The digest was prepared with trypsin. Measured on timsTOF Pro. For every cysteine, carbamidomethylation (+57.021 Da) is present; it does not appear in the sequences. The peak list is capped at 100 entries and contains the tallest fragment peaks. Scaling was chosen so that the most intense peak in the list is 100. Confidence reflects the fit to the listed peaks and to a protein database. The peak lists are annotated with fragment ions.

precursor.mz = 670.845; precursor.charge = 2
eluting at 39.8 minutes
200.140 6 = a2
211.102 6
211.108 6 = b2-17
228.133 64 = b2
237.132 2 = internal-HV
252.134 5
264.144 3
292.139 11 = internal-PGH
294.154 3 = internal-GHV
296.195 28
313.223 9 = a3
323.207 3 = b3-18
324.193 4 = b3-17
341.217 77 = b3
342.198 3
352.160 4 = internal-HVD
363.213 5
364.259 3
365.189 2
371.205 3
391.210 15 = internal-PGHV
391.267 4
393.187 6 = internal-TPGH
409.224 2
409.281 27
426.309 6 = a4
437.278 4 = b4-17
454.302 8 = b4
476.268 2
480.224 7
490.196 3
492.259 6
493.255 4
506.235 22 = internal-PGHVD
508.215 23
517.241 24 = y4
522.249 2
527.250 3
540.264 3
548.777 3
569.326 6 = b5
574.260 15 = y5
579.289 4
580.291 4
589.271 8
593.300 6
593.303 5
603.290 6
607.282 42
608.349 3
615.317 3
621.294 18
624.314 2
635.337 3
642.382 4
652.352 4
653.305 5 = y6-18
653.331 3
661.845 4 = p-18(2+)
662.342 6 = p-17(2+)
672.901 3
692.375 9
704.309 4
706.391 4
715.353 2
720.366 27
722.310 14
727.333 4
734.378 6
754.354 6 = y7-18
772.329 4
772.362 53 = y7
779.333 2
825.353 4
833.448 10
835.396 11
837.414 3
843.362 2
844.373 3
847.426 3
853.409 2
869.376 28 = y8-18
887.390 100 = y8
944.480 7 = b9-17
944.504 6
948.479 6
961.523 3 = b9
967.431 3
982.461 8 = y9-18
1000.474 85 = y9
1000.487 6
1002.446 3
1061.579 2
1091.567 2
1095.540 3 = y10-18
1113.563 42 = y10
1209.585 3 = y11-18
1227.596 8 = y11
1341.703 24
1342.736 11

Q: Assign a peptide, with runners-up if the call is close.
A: LNIIDTPGHVDF
How sure: 99%
Other contenders: none found

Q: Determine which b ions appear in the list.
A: b2, b3, b4, b5 and b9.